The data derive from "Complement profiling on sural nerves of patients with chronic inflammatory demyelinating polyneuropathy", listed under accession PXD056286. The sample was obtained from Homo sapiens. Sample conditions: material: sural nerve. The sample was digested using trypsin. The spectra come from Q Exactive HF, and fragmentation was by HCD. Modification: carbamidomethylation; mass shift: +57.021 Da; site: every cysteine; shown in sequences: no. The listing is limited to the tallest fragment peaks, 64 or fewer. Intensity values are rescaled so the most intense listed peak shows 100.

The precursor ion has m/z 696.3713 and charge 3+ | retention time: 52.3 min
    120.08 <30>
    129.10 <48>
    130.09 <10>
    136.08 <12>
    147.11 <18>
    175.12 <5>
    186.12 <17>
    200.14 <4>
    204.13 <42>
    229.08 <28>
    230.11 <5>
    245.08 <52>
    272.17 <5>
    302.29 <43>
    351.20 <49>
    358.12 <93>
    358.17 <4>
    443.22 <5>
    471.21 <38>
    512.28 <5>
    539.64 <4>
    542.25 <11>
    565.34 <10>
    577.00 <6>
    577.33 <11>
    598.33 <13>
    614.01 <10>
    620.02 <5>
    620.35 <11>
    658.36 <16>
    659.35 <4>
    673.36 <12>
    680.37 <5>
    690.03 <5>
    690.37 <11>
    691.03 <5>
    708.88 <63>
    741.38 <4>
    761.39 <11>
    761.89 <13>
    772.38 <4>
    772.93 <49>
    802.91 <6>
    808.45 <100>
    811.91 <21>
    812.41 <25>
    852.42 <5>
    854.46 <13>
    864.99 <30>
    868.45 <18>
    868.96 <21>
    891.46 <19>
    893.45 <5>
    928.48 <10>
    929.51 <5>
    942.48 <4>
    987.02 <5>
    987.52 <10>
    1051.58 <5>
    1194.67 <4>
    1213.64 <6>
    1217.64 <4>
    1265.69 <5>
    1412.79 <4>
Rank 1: (carb)-ADEIAKAQVARPGGDTIFGK
Probability correct: 70%
Could also be: something else (prob. 30%)
Observed mass: 2086.092 Da
What each peak is:
    120.08 <30> (imm(F))
    129.10 <48> (y1-H2O)
    130.09 <10> (y1-NH3)
    136.08 <12> (unassigned)
    147.11 <18> (y1)
    175.12 <5> (unassigned)
    186.12 <17> (y2-H2O)
    200.14 <4> (int AK)
    204.13 <42> (y2)
    229.08 <28> (unassigned)
    230.11 <5> (unassigned)
    245.08 <52> (int DE)
    272.17 <5> (unassigned)
    302.29 <43> (unassigned)
    351.20 <49> (y3)
    358.12 <93> (unassigned)
    358.17 <4> (unassigned)
    443.22 <5> (unassigned)
    471.21 <38> (unassigned)
    512.28 <5> (unassigned)
    539.64 <4> (unassigned)
    542.25 <11> (unassigned)
    565.34 <10> (y5)
    577.00 <6> (y17^3)
    577.33 <11> (y17^3 M+1)
    598.33 <13> (unassigned)
    614.01 <10> (unassigned)
    620.02 <5> (unassigned)
    620.35 <11> (unassigned)
    658.36 <16> (y19^3)
    659.35 <4> (unassigned)
    673.36 <12> (y13^2)
    680.37 <5> (y6)
    690.03 <5> (unassigned)
    690.37 <11> (p-H2O^3)
    691.03 <5> (unassigned)
    708.88 <63> (y14^2)
    741.38 <4> (unassigned)
    761.39 <11> (unassigned)
    761.89 <13> (b15^2)
    772.38 <4> (unassigned)
    772.93 <49> (y15^2)
    802.91 <6> (unassigned)
    808.45 <100> (y16^2)
    811.91 <21> (unassigned)
    812.41 <25> (b16^2)
    852.42 <5> (b8-H2O)
    854.46 <13> (unassigned)
    864.99 <30> (y17^2)
    868.45 <18> (unassigned)
    868.96 <21> (b17^2)
    891.46 <19> (y9)
    893.45 <5> (unassigned)
    928.48 <10> (unassigned)
    929.51 <5> (y18^2)
    942.48 <4> (b18^2)
    987.02 <5> (y19^2)
    987.52 <10> (y19^2 M+1)
    1051.58 <5> (unassigned)
    1194.67 <4> (unassigned)
    1213.64 <6> (unassigned)
    1217.64 <4> (unassigned)
    1265.69 <5> (unassigned)
    1412.79 <4> (unassigned)